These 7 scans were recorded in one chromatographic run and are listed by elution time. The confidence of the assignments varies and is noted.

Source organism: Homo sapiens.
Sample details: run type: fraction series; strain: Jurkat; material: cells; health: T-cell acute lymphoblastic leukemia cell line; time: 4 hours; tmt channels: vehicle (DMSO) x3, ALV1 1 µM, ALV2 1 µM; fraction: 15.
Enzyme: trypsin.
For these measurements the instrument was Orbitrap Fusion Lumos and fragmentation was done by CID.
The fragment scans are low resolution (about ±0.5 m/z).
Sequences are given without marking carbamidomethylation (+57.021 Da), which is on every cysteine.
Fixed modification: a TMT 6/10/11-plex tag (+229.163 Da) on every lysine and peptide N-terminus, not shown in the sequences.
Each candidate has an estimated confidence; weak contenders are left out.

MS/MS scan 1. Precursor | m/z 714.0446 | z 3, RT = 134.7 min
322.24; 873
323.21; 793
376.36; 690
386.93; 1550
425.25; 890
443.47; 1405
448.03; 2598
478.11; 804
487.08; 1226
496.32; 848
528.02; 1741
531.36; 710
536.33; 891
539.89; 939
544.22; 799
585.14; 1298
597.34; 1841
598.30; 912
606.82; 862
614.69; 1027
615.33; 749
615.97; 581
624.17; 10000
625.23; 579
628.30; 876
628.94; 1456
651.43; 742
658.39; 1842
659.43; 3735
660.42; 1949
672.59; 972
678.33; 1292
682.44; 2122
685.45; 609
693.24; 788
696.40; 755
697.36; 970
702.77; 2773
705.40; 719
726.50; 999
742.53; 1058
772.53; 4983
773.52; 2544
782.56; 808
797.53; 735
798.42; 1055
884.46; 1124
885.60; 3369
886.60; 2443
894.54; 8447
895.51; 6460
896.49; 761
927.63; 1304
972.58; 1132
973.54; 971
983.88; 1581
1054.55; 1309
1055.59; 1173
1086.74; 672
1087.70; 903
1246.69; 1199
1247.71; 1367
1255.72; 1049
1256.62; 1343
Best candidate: GMLQLLSNCPAETAHLR
Assignment confidence: 0.99
Runners-up: n/a
Source protein: Transformation/transcription domain-associated protein (TRRAP, Q9Y4A5)
Assigned peaks:
322.24; 873 = ?
323.21; 793 = ?
376.36; 690 = ?
386.93; 1550 = ?
425.25; 890 = y3
443.47; 1405 = ?
448.03; 2598 = y8²⁺
478.11; 804 = ?
487.08; 1226 = ?
496.32; 848 = y4
528.02; 1741 = y9²⁺
531.36; 710 = b3
536.33; 891 = ?
539.89; 939 = ?
544.22; 799 = ?
585.14; 1298 = y10²⁺
597.34; 1841 = y5
598.30; 912 = y5 isotope
606.82; 862 = ?
614.69; 1027 = ?
615.33; 749 = ?
615.97; 581 = ?
624.17; 10000 = b9²⁺
625.23; 579 = ?
628.30; 876 = y11²⁺
628.94; 1456 = ?
651.43; 742 = ?
658.39; 1842 = ?
659.43; 3735 = b4
660.42; 1949 = b4 isotope
672.59; 972 = b10²⁺
678.33; 1292 = ?
682.44; 2122 = ?
685.45; 609 = ?
693.24; 788 = ?
696.40; 755 = ?
697.36; 970 = ?
702.77; 2773 = ?
705.40; 719 = ?
726.50; 999 = y6
742.53; 1058 = ?
772.53; 4983 = b5 or b12²⁺
773.52; 2544 = ?
782.56; 808 = ?
797.53; 735 = y7
798.42; 1055 = ?
884.46; 1124 = ?
885.60; 3369 = b6
886.60; 2443 = b6 isotope
894.54; 8447 = y8
895.51; 6460 = ?
896.49; 761 = ?
927.63; 1304 = y16²⁺
972.58; 1132 = b7
973.54; 971 = ?
983.88; 1581 = b16²⁺
1054.55; 1309 = y9
1055.59; 1173 = ?
1086.74; 672 = b8
1087.70; 903 = ?
1246.69; 1199 = b9
1247.71; 1367 = ?
1255.72; 1049 = y11
1256.62; 1343 = ?

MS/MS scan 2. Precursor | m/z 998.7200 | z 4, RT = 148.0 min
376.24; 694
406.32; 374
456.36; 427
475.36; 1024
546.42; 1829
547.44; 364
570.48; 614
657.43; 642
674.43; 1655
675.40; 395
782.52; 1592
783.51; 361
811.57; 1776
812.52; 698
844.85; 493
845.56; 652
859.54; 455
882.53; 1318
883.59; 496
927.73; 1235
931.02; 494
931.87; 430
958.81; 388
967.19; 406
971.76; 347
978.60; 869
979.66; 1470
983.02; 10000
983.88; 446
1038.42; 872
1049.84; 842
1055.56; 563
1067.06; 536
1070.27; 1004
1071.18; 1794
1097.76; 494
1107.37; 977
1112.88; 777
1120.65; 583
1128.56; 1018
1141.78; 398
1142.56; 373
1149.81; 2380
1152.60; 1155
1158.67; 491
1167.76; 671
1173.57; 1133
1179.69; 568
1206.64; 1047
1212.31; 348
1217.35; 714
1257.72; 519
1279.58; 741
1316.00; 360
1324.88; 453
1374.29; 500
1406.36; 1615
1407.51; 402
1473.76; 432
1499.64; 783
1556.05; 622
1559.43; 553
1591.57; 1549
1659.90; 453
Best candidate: LINPDGSESGCGGWGHMM(+15.99)GDEGSAYWIAHQAVK
Assignment confidence: 0.50
Runners-up: LINPDGSESGCGGWGHM(+15.99)MGDEGSAYWIAHQAVK [0.45]
Source protein: N-acetyl-D-glucosamine kinase (NAGK, Q9UJ70)
Assigned peaks under the best match:
376.24; 694 = y1
406.32; 374 = y5²⁺
456.36; 427 = b2
475.36; 1024 = y2
546.42; 1829 = y3
547.44; 364 = y3 isotope
570.48; 614 = b3
657.43; 642 = y4-NH3
674.43; 1655 = y4
675.40; 395 = y4 isotope
782.52; 1592 = b5
783.51; 361 = b5 isotope
811.57; 1776 = y5
812.52; 698 = y5 isotope
844.85; 493 = ?
845.56; 652 = ?
859.54; 455 = ?
882.53; 1318 = y6
883.59; 496 = y6 isotope
927.73; 1235 = b16²⁺
931.02; 494 = y15²⁺
931.87; 430 = ?
958.81; 388 = ?
967.19; 406 = ?
971.76; 347 = ?
978.60; 869 = y7-NH3
979.66; 1470 = ?
983.02; 10000 = ?
983.88; 446 = ?
1038.42; 872 = ?
1049.84; 842 = ?
1055.56; 563 = b8
1067.06; 536 = ?
1070.27; 1004 = y17²⁺
1071.18; 1794 = y28³⁺
1097.76; 494 = ?
1107.37; 977 = ?
1112.88; 777 = ?
1120.65; 583 = ?
1128.56; 1018 = ?
1141.78; 398 = ?
1142.56; 373 = ?
1149.81; 2380 = b30³⁺
1152.60; 1155 = b20²⁺
1158.67; 491 = ?
1167.76; 671 = ?
1173.57; 1133 = b31³⁺ or y31-H2O³⁺
1179.69; 568 = ?
1206.64; 1047 = b32³⁺
1212.31; 348 = ?
1217.35; 714 = ?
1257.72; 519 = ?
1279.58; 741 = ?
1316.00; 360 = ?
1324.88; 453 = ?
1374.29; 500 = ?
1406.36; 1615 = b25²⁺
1407.51; 402 = ?
1473.76; 432 = b13
1499.64; 783 = ?
1556.05; 622 = ?
1559.43; 553 = ?
1591.57; 1549 = b28²⁺
1659.90; 453 = ?

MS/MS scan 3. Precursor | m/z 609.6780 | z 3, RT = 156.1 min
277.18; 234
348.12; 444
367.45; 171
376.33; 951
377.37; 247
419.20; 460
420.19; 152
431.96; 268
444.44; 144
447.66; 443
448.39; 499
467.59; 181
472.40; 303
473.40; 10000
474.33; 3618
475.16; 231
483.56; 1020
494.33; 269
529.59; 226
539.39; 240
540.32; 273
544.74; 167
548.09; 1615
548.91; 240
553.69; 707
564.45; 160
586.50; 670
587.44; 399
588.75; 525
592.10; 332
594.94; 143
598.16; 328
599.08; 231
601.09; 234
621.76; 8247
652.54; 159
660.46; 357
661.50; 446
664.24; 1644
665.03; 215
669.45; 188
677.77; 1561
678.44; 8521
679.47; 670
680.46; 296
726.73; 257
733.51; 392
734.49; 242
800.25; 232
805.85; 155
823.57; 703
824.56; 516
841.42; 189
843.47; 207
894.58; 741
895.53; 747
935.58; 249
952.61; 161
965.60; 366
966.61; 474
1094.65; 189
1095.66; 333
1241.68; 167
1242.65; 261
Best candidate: SVMLYAAEM(+15.99)IPK
Assignment confidence: 0.99
Runners-up: n/a
Source protein: Signal recognition particle 19 kDa protein (SRP19, P09132)
Assigned peaks:
277.18; 234 = ?
348.12; 444 = ?
367.45; 171 = ?
376.33; 951 = y1
377.37; 247 = y1 isotope
419.20; 460 = ?
420.19; 152 = ?
431.96; 268 = y5²⁺
444.44; 144 = ?
447.66; 443 = ?
448.39; 499 = ?
467.59; 181 = ?
472.40; 303 = ?
473.40; 10000 = y2
474.33; 3618 = y2 isotope
475.16; 231 = ?
483.56; 1020 = b7²⁺
494.33; 269 = ?
529.59; 226 = ?
539.39; 240 = ?
540.32; 273 = ?
544.74; 167 = ?
548.09; 1615 = b8²⁺
548.91; 240 = ?
553.69; 707 = ?
564.45; 160 = ?
586.50; 670 = y3
587.44; 399 = ?
588.75; 525 = ?
592.10; 332 = ?
594.94; 143 = ?
598.16; 328 = ?
599.08; 231 = ?
601.09; 234 = ?
621.76; 8247 = b9²⁺
652.54; 159 = ?
660.46; 357 = b4
661.50; 446 = ?
664.24; 1644 = ?
665.03; 215 = ?
669.45; 188 = ?
677.77; 1561 = b10²⁺
678.44; 8521 = ?
679.47; 670 = ?
680.46; 296 = ?
726.73; 257 = ?
733.51; 392 = y4
734.49; 242 = y4 isotope
800.25; 232 = ?
805.85; 155 = ?
823.57; 703 = b5
824.56; 516 = ?
841.42; 189 = ?
843.47; 207 = ?
894.58; 741 = b6
895.53; 747 = ?
935.58; 249 = ?
952.61; 161 = ?
965.60; 366 = b7
966.61; 474 = ?
1094.65; 189 = b8
1095.66; 333 = ?
1241.68; 167 = b9
1242.65; 261 = ?

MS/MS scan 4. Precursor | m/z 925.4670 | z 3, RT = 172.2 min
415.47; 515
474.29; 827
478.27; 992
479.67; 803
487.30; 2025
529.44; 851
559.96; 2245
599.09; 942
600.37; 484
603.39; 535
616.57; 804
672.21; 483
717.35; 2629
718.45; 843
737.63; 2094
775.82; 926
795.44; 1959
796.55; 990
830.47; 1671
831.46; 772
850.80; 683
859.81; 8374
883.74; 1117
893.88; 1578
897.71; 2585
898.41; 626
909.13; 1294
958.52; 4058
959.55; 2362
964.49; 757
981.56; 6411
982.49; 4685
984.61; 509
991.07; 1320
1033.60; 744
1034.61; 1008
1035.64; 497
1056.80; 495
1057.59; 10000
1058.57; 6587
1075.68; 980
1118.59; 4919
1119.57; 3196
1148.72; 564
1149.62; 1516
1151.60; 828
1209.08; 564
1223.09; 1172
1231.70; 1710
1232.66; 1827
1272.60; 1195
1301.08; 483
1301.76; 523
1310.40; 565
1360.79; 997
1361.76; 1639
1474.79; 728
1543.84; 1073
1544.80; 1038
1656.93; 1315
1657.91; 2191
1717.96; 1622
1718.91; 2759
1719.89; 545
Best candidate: EDENLQVPFLELHGESTEFVGR
Assignment confidence: 0.99
Runners-up: n/a
Source protein: Phosphatidylinositol-3,5-bisphosphate 3-phosphatase MTMR3 (MTMR3, Q13615)
Assigned peaks:
415.47; 515 = ?
474.29; 827 = b2
478.27; 992 = y4
479.67; 803 = ?
487.30; 2025 = ?
529.44; 851 = b7²⁺
559.96; 2245 = y10²⁺
599.09; 942 = ?
600.37; 484 = ?
603.39; 535 = b3
616.57; 804 = y11²⁺
672.21; 483 = ?
717.35; 2629 = b4
718.45; 843 = b4 isotope
737.63; 2094 = y13²⁺
775.82; 926 = ?
795.44; 1959 = y7
796.55; 990 = y7 isotope
830.47; 1671 = b5
831.46; 772 = b5 isotope
850.80; 683 = ?
859.81; 8374 = y15²⁺
883.74; 1117 = ?
893.88; 1578 = ?
897.71; 2585 = b13²⁺
898.41; 626 = ?
909.13; 1294 = y16²⁺
958.52; 4058 = b6
959.55; 2362 = b6 isotope
964.49; 757 = ?
981.56; 6411 = y9
982.49; 4685 = y9 isotope
984.61; 509 = ?
991.07; 1320 = ?
1033.60; 744 = ?
1034.61; 1008 = ?
1035.64; 497 = ?
1056.80; 495 = ?
1057.59; 10000 = b7
1058.57; 6587 = b7 isotope
1075.68; 980 = b17-H2O²⁺
1118.59; 4919 = y10
1119.57; 3196 = y10 isotope
1148.72; 564 = ?
1149.62; 1516 = ?
1151.60; 828 = ?
1209.08; 564 = y21²⁺
1223.09; 1172 = b19²⁺
1231.70; 1710 = y11
1232.66; 1827 = ?
1272.60; 1195 = b20²⁺
1301.08; 483 = ?
1301.76; 523 = b9
1310.40; 565 = ?
1360.79; 997 = y12
1361.76; 1639 = ?
1474.79; 728 = ?
1543.84; 1073 = b11
1544.80; 1038 = b11 isotope
1656.93; 1315 = b12
1657.91; 2191 = ?
1717.96; 1622 = y15
1718.91; 2759 = ?
1719.89; 545 = ?

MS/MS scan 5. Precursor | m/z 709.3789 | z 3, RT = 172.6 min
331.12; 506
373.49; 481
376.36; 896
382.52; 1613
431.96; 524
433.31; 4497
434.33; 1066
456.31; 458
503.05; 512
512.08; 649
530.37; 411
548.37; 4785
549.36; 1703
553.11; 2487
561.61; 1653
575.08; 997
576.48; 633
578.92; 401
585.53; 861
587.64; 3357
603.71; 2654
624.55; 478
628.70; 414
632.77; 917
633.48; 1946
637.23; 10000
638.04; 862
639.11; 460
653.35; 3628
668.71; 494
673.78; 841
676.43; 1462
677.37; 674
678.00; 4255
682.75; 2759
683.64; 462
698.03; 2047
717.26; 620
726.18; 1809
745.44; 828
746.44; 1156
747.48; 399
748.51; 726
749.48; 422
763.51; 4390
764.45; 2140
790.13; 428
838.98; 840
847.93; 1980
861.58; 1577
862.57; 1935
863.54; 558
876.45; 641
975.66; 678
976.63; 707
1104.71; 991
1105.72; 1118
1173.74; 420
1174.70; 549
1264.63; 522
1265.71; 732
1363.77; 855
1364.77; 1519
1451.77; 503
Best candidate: IIEYLNECVSQDGK
Assignment confidence: 0.99
Runners-up: n/a
Source protein: Rotatin (RTTN, Q86VV8)
Assigned peaks:
331.12; 506 = ?
373.49; 481 = ?
376.36; 896 = y1
382.52; 1613 = y5²⁺
431.96; 524 = y6²⁺
433.31; 4497 = y2
434.33; 1066 = y2 isotope
456.31; 458 = b2
503.05; 512 = ?
512.08; 649 = y7²⁺
530.37; 411 = y3-H2O
548.37; 4785 = y3
549.36; 1703 = y3 isotope
553.11; 2487 = b7²⁺
561.61; 1653 = ?
575.08; 997 = ?
576.48; 633 = y8²⁺
578.92; 401 = ?
585.53; 861 = b3
587.64; 3357 = ?
603.71; 2654 = ?
624.55; 478 = ?
628.70; 414 = ?
632.77; 917 = b8²⁺
633.48; 1946 = y9²⁺
637.23; 10000 = ?
638.04; 862 = ?
639.11; 460 = ?
653.35; 3628 = ?
668.71; 494 = ?
673.78; 841 = ?
676.43; 1462 = y4
677.37; 674 = y4 isotope
678.00; 4255 = ?
682.75; 2759 = b9²⁺
683.64; 462 = ?
698.03; 2047 = ?
717.26; 620 = ?
726.18; 1809 = b10²⁺
745.44; 828 = y5-H2O
746.44; 1156 = y5-NH3
747.48; 399 = y5-NH3 isotope
748.51; 726 = b4
749.48; 422 = b4 isotope
763.51; 4390 = y5
764.45; 2140 = y5 isotope
790.13; 428 = b11²⁺
838.98; 840 = ?
847.93; 1980 = ?
861.58; 1577 = b5
862.57; 1935 = y6
863.54; 558 = y6 isotope
876.45; 641 = ?
975.66; 678 = b6
976.63; 707 = ?
1104.71; 991 = b7
1105.72; 1118 = ?
1173.74; 420 = ?
1174.70; 549 = ?
1264.63; 522 = b8
1265.71; 732 = y9
1363.77; 855 = b9
1364.77; 1519 = ?
1451.77; 503 = ?

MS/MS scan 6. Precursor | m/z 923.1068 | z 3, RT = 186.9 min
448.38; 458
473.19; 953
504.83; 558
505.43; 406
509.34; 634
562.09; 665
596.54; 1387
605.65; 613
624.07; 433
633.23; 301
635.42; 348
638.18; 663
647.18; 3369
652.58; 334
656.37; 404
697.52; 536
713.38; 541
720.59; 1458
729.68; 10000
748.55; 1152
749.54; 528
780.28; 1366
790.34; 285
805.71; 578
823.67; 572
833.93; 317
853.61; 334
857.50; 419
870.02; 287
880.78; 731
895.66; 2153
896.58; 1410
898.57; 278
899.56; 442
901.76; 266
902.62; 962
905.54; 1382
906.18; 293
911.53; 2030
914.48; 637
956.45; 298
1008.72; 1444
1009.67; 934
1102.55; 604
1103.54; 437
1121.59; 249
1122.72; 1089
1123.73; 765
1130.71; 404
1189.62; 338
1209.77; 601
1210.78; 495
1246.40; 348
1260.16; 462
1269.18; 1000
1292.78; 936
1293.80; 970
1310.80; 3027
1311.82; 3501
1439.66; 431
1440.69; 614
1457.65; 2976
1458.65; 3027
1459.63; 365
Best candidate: YIELFLNSTPGGGSGMGGSGM(+15.99)GGYGR
Assignment confidence: 0.98
Runners-up: n/a
Source protein: Heterogeneous nuclear ribonucleoprotein H3 (HNRNPH3, P31942)
Assigned peaks:
448.38; 458 = ?
473.19; 953 = ?
504.83; 558 = ?
505.43; 406 = ?
509.34; 634 = y5
562.09; 665 = ?
596.54; 1387 = ?
605.65; 613 = ?
624.07; 433 = y14²⁺
633.23; 301 = ?
635.42; 348 = b3
638.18; 663 = ?
647.18; 3369 = ?
652.58; 334 = y15²⁺
656.37; 404 = y6
697.52; 536 = ?
713.38; 541 = y7
720.59; 1458 = y17-H2O²⁺ or a4
729.68; 10000 = y17²⁺
748.55; 1152 = b4
749.54; 528 = b4 isotope
780.28; 1366 = y18²⁺
790.34; 285 = ?
805.71; 578 = ?
823.67; 572 = ?
833.93; 317 = ?
853.61; 334 = ?
857.50; 419 = y9
870.02; 287 = ?
880.78; 731 = ?
895.66; 2153 = b5
896.58; 1410 = b5 isotope
898.57; 278 = ?
899.56; 442 = ?
901.76; 266 = ?
902.62; 962 = ?
905.54; 1382 = ?
906.18; 293 = ?
911.53; 2030 = ?
914.48; 637 = y10
956.45; 298 = ?
1008.72; 1444 = b6
1009.67; 934 = b6 isotope
1102.55; 604 = y12
1103.54; 437 = y12 isotope
1121.59; 249 = ?
1122.72; 1089 = b7
1123.73; 765 = b7 isotope
1130.71; 404 = ?
1189.62; 338 = y13
1209.77; 601 = b8
1210.78; 495 = b8 isotope
1246.40; 348 = ?
1260.16; 462 = ?
1269.18; 1000 = ?
1292.78; 936 = b9-H2O
1293.80; 970 = b9-NH3
1310.80; 3027 = b9
1311.82; 3501 = ?
1439.66; 431 = y17-H2O
1440.69; 614 = y17-NH3
1457.65; 2976 = y17
1458.65; 3027 = y17 isotope
1459.63; 365 = ?

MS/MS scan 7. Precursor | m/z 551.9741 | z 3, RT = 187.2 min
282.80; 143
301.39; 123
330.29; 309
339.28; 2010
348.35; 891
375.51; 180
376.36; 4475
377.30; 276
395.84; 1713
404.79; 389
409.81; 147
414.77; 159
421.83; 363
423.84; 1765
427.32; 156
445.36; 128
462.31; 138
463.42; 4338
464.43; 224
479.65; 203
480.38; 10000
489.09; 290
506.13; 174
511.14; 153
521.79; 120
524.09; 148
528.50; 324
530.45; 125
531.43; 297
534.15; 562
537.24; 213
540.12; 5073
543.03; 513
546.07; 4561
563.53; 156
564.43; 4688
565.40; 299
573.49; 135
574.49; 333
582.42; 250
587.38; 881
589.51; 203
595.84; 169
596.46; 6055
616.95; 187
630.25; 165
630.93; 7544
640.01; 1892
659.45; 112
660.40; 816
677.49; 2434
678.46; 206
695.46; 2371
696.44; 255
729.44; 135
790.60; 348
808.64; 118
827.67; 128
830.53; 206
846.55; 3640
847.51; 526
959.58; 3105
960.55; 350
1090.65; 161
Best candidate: FPDAWLMTSK
Assignment confidence: 0.99
Runners-up: n/a
Source protein: PMS1 protein homolog 1 (PMS1, P54277)
Assigned peaks:
282.80; 143 = ?
301.39; 123 = ?
330.29; 309 = ?
339.28; 2010 = ?
348.35; 891 = y4²⁺
375.51; 180 = ?
376.36; 4475 = y1
377.30; 276 = ?
395.84; 1713 = y5-H2O²⁺
404.79; 389 = y5²⁺
409.81; 147 = ?
414.77; 159 = ?
421.83; 363 = ?
423.84; 1765 = b5²⁺
427.32; 156 = ?
445.36; 128 = ?
462.31; 138 = ?
463.42; 4338 = y2
464.43; 224 = y2 isotope
479.65; 203 = ?
480.38; 10000 = b6²⁺
489.09; 290 = ?
506.13; 174 = ?
511.14; 153 = ?
521.79; 120 = ?
524.09; 148 = ?
528.50; 324 = ?
530.45; 125 = ?
531.43; 297 = ?
534.15; 562 = ?
537.24; 213 = ?
540.12; 5073 = ?
543.03; 513 = ?
546.07; 4561 = ?
563.53; 156 = ?
564.43; 4688 = y3
565.40; 299 = y3 isotope
573.49; 135 = ?
574.49; 333 = ?
582.42; 250 = ?
587.38; 881 = b8-H2O²⁺
589.51; 203 = b3
595.84; 169 = ?
596.46; 6055 = b8²⁺
616.95; 187 = ?
630.25; 165 = ?
630.93; 7544 = ?
640.01; 1892 = ?
659.45; 112 = ?
660.40; 816 = b4
677.49; 2434 = y4-H2O
678.46; 206 = ?
695.46; 2371 = y4
696.44; 255 = y4 isotope
729.44; 135 = ?
790.60; 348 = y5-H2O
808.64; 118 = ?
827.67; 128 = ?
830.53; 206 = ?
846.55; 3640 = b5
847.51; 526 = b5 isotope
959.58; 3105 = b6
960.55; 350 = b6 isotope
1090.65; 161 = b7